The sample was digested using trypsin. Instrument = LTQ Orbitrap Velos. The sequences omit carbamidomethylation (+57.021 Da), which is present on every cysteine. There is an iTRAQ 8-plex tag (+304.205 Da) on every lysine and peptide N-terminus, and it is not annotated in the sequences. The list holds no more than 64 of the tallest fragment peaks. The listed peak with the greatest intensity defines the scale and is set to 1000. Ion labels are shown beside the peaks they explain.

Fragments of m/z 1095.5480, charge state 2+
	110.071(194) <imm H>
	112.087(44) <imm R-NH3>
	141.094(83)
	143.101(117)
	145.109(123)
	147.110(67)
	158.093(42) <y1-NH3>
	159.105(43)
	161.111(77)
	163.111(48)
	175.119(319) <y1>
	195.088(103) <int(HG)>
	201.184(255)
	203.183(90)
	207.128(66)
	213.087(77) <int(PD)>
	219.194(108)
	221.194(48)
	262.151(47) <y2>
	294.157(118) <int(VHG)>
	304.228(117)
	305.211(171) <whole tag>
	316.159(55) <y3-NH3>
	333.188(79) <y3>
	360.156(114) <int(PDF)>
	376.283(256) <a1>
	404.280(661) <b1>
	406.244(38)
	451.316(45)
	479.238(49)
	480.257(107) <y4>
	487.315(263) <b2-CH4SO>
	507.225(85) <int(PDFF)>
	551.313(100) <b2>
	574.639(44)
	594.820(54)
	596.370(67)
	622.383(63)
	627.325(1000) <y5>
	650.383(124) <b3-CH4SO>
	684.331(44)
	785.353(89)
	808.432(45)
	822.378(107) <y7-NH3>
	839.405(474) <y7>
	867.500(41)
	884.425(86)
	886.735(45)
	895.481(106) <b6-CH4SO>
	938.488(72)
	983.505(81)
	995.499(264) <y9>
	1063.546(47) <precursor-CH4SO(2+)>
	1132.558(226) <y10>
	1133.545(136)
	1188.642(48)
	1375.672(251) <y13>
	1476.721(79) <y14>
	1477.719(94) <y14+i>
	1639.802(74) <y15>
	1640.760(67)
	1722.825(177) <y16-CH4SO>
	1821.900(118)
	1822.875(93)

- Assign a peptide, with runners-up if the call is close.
  VM[Oxidation]YTGSVHGVPDFFASR, probability 0.99

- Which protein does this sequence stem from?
  ABC transporter domain-containing protein (PTTT1_LOCUS159, A0A8J9TC08), residues 219 to 235.